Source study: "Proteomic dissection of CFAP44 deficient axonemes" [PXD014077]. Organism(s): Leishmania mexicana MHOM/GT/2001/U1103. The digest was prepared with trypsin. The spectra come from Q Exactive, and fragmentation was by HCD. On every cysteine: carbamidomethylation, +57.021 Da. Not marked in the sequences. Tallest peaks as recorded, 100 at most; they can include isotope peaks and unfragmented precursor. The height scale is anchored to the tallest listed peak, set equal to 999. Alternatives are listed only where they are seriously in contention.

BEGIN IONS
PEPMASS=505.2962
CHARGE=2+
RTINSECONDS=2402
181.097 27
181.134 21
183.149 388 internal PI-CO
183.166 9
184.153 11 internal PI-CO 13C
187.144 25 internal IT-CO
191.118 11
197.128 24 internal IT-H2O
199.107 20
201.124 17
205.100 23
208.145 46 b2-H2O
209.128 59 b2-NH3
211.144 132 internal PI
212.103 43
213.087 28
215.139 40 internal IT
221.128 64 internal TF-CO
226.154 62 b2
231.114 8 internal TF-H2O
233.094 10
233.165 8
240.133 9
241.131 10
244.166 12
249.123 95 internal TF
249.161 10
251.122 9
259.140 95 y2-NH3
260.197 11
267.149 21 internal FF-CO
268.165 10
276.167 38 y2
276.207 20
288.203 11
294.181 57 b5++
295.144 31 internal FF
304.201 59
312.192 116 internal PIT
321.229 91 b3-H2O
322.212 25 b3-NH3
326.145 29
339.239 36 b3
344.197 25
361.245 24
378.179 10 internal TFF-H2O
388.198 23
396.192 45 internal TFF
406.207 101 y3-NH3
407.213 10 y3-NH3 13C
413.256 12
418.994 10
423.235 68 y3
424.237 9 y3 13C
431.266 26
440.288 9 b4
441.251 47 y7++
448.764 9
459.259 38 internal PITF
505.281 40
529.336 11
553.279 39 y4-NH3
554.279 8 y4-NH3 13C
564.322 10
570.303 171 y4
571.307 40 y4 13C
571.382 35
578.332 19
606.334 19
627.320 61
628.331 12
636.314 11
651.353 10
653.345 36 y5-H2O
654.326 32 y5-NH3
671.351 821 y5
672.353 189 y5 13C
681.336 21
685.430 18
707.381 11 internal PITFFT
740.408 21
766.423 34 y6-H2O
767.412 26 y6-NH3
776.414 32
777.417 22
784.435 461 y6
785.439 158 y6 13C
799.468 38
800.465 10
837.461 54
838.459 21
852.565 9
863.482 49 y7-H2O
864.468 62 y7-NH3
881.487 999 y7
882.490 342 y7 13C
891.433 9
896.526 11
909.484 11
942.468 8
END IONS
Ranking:
#1 KPITFFTR (near certain, 99%)
Calculated monoisotopic mass: 1008.5757 Da
Precursor mass error: +2.2 ppm
Bonds covered: 6 of 7
Source protein: DNA topoisomerase 2 (LMXM_15_1290, E9AQC1)
Position in protein: 1061-1068
Organism: Leishmania mexicana